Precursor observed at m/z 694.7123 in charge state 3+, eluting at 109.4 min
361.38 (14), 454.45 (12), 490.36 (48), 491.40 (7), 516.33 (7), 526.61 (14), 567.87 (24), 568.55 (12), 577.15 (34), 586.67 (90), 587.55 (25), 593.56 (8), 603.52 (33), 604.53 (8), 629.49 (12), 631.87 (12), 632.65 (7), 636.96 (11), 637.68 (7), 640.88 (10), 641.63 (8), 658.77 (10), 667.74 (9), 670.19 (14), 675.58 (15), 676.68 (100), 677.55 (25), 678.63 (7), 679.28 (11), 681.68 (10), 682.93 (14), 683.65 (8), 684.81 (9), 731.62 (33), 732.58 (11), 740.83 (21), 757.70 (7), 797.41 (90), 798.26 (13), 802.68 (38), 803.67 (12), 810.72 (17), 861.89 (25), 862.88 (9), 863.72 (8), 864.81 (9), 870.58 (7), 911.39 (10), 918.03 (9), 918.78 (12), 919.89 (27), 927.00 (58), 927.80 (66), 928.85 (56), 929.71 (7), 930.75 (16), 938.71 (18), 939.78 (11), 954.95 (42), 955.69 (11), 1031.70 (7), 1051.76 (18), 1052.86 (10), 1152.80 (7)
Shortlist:
1) IIGAVDQIQLTQAQLEE[Carbamidomethyl]R, probability 0.65
2) IIGAVDQIQLTQAQLE[Carbamidomethyl]ER, probability 0.10
Localization is not certain.
Observed mass: 2081.115 Da
Peak labels, assuming the first: 676.68 = b13++; 797.41 = b15++; 490.36 = y3; 954.95 = b17++; 802.68 = y6; 577.15 = b11++; 731.62 = y5; 603.52 = y4; 861.89 = b16++; 740.83 = b14++; 938.71 = b9; 1051.76 = b10; 810.72 = b8; 930.75 = y7; 526.61 = b10++; 361.38 = y2; 454.45 = b5; 803.67 = y6 iso1; 939.78 = b9 iso1; 732.58 = y5 iso1; 636.96 = y10++; 1052.86 = b10 iso1; 667.74 = b13-H2O++; 864.81 = y14++; 604.53 = y4 iso1; 516.33 = y8++; 1152.80 = b11; 757.70 = y12++; 491.40 = y3 iso1; 1031.70 = y8

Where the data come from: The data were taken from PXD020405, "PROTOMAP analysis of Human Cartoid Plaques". Origin (species): Homo sapiens. Recorded for this sample: material: carotid atherosclerotic plaque tissue; clinical group: carotid atherosclerosis; method: SDS-PAGE in-gel tryptic digest, label-free LC-MS/MS; fraction: gel band 10. For digestion, trypsin was used. Fragmentation: CID. MS2 resolution: low (0.5 m/z tolerance).